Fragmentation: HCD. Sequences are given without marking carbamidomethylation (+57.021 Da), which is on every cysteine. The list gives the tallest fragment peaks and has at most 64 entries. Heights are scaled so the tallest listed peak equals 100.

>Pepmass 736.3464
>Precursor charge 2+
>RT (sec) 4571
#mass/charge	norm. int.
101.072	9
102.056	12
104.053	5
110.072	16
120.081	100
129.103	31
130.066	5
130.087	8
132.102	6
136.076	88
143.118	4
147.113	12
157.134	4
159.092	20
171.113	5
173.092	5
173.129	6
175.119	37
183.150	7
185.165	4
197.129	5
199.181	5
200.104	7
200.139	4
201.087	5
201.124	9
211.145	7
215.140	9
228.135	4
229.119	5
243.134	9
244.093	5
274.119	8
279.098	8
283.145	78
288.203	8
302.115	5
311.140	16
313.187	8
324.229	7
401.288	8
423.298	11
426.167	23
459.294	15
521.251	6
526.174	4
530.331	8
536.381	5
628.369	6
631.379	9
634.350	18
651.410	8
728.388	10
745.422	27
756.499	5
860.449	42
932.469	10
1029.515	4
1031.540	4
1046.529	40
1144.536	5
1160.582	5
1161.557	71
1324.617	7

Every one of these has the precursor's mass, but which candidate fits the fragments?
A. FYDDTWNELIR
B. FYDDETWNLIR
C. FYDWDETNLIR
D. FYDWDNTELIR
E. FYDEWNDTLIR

It's D: FYDWDNTELIR. Looking at matched b and y ions, we get 9 for A, 8 for B, 10 for C, 12 for D and 8 for E.

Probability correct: 99%
Assignments: 175.119 (y1), 288.203 (y2), 401.288 (y3), 530.331 (y4), 631.379 (y5), 745.422 (y6), 860.449 (y7), 1046.529 (y8), 1161.557 (y9), 1324.617 (y10), 311.140 (b2), 426.167 (b3), 728.388 (y6-NH3), 1144.536 (y9-NH3), 283.145 (a2), 215.140 (internal EL-CO), 243.134 (internal EL), 274.119 (internal DW-CO), 279.098 (internal YD), 302.115 (internal DW), 102.056 (imm(E)), 120.081 (imm(F)), 136.076 (imm(Y)), 159.092 (imm(W))